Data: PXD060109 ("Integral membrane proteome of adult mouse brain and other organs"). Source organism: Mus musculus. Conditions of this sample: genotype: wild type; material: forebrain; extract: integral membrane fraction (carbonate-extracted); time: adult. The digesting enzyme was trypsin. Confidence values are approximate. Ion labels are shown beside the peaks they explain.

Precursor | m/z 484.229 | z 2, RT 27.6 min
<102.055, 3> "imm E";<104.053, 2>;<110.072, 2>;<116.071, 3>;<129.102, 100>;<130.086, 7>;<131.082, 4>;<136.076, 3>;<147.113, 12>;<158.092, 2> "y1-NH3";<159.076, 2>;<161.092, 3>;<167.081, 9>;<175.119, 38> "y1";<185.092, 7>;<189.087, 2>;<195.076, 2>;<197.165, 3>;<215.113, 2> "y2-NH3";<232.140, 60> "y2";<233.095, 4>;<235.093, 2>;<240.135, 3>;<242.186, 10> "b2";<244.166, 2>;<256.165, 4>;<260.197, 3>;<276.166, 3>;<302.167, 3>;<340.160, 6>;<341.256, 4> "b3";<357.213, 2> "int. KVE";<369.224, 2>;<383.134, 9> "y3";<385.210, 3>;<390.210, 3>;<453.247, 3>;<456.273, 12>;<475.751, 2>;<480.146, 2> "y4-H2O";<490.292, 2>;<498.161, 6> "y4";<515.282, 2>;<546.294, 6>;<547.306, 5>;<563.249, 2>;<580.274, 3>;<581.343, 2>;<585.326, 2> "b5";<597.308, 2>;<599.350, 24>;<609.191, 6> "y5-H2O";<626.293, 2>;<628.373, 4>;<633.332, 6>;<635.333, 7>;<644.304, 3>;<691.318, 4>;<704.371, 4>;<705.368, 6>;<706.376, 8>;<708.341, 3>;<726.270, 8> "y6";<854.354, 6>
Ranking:
  IKVEDC(triox)GR | fairly high
Modified residues: trioxidation on C6; Formula: C37H66N12O16S; Monoisotopic mass: 966.4440 Da; Cleavages seen: 6 of 7; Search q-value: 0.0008; Species: Mus musculus